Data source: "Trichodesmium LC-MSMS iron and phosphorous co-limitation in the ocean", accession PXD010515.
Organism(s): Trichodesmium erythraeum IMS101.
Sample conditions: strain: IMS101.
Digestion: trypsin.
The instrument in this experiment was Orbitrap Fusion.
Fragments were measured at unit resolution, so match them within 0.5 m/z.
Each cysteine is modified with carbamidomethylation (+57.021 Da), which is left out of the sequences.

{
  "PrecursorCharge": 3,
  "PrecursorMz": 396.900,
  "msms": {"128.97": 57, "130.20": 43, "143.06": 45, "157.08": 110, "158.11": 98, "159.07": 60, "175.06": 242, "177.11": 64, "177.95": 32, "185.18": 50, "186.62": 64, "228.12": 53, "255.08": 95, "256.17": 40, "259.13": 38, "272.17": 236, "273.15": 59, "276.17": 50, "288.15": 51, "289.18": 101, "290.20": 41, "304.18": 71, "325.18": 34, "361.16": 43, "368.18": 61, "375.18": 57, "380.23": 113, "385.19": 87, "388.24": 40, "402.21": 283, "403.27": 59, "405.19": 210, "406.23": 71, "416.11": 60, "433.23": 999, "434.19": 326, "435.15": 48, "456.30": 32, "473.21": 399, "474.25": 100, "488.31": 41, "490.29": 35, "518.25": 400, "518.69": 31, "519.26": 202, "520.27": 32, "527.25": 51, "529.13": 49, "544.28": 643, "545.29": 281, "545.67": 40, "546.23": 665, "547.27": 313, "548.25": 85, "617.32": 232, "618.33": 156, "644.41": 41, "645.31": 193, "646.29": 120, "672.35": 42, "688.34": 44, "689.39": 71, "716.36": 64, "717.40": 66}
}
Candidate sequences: {"RFELVAAINR": 0.99}
Chemical formula: C53H89N17O14
Theoretical neutral mass: 1187.6775 Da
Explained intensity: 66%
Bonds covered: 8 of 9
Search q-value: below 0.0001
Protein match: Uncharacterized protein (Tery_5011, Q10V01)
Residues: 593-602
Species: Trichodesmium erythraeum
Measured neutral mass: 1187.678 Da
Peak labels: b3 = 433.23 | b4 = 546.23 | y5 = 544.28 | a4 = 518.25 | y4 = 473.21 | b3 iso1 = 434.19 | b4 iso1 = 547.27 | y3 = 402.21 | y5 iso1 = 545.29 | y1 = 175.06 | a3 = 405.19 | b5 = 645.31 | y1-H2O = 157.08 | y2 = 289.18 | y4 iso1 = 474.25 | y3-NH3 or b7-H2O^2 = 385.19 | b2 = 304.18 | b6 = 716.36 | b3-NH3 = 416.11 | y3 iso1 = 403.27 | a2 = 276.17